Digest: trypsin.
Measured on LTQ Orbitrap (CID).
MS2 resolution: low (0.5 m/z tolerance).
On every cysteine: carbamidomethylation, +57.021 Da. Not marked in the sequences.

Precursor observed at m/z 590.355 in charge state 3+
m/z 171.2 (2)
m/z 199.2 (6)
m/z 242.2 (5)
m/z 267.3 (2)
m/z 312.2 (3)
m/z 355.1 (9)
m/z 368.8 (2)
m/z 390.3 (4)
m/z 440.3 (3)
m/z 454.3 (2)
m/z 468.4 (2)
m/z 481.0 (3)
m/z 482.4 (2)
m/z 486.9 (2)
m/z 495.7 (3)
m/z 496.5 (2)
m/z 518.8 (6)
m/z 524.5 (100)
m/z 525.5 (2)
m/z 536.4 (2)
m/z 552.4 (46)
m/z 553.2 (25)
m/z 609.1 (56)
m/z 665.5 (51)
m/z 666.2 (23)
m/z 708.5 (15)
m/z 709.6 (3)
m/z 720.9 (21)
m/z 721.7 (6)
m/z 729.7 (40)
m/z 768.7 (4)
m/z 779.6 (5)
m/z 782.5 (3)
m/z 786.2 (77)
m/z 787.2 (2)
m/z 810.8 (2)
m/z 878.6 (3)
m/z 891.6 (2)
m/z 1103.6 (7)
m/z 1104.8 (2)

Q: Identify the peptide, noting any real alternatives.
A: VVIQLLPQVAPEHVAR (99%)

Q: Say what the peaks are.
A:
199.2 → b2
312.2 → b3
355.1 → y6 2+
390.3 → y7 2+
440.3 → b4
482.4 → y4
524.5 → y14 3+
536.4 → b5-NH3
552.4 → y10 2+
609.1 → y11 2+
665.5 → y12 2+
708.5 → y6
709.6 → y6 13C
729.7 → y13 2+
779.6 → y7
786.2 → y14 2+
878.6 → y8
891.6 → b8
1103.6 → y10
1104.8 → y10 13C

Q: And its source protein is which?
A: Peptidyl-prolyl cis-trans isomerase (E0H31_07435, A0A4R0BJC5, Rhizobium leguminosarum), residues 20 to 35; the same sequence is also encoded elsewhere (other genes: 1).

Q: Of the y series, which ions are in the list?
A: y4, y6, y7, y8, y10, y11, y12, y13 and y14.

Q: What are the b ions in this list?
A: b2, b3, b4 and b8.

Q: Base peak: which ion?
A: The ion y14 3+ gives the peak at m/z 524.5; it corresponds to the last 14 residues (IQLLPQVAPEHVAR), charge 3+.